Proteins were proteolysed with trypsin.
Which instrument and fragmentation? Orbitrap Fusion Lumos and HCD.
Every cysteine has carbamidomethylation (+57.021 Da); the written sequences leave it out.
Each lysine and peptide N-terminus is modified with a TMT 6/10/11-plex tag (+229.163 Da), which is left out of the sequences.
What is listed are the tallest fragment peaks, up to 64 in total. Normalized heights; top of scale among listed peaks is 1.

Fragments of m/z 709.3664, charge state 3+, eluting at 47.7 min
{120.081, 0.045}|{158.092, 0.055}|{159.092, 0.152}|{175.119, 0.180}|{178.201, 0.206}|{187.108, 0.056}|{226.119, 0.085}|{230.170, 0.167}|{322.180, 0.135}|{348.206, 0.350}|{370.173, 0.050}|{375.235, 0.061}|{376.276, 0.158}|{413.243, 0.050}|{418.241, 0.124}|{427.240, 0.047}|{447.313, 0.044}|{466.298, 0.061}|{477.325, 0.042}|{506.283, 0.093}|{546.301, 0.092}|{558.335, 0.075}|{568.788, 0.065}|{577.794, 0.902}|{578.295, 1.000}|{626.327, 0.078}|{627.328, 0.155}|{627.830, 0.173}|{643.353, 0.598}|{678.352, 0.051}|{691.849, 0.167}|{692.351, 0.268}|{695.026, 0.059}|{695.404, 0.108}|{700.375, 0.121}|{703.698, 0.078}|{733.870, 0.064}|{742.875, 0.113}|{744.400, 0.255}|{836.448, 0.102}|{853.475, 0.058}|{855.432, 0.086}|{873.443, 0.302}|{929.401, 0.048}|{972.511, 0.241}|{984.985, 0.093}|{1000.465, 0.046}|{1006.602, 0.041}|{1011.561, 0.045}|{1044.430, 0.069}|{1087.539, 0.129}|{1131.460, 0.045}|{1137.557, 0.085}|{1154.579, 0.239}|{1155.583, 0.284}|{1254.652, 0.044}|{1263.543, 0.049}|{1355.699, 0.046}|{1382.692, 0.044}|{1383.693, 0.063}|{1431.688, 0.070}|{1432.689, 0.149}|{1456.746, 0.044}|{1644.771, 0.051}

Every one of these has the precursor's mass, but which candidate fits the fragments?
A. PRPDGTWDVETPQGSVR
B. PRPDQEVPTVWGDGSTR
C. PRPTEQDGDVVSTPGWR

Option A: PRPDGTWDVETPQGSVR. b and y ions matched: 19 for A, 4 for B and 1 for C.

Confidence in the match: 99%
Explained peaks:
  158.092 y1-17
  159.092 immonium W
  175.119 y1
  187.108 int SV
  226.119 int PQ
  230.170 tag ion
  322.180 y6^2+
  348.206 b4^2+
  370.173 int PQGS
  418.241 y4
  427.240 b6^2+
  466.298 b2-17
  546.301 y5
  568.788 b8-18^2+
  577.794 b8^2+
  578.295 b8^2+ 13C
  626.327 y6-17
  627.328 b9^2+
  627.830 b9^2+ 13C
  643.353 y6
  691.849 b10^2+
  692.351 b10^2+ 13C
  695.404 b4
  703.698 p-17^3+
  744.400 y7
  836.448 b6-17
  853.475 b6
  855.432 y8-18
  873.443 y8
  972.511 y9
  1087.539 y10
  1137.557 b8-17
  1154.579 b8
  1155.583 b8 13C
  1382.692 b10
  1383.693 b10 13C
  1431.688 y13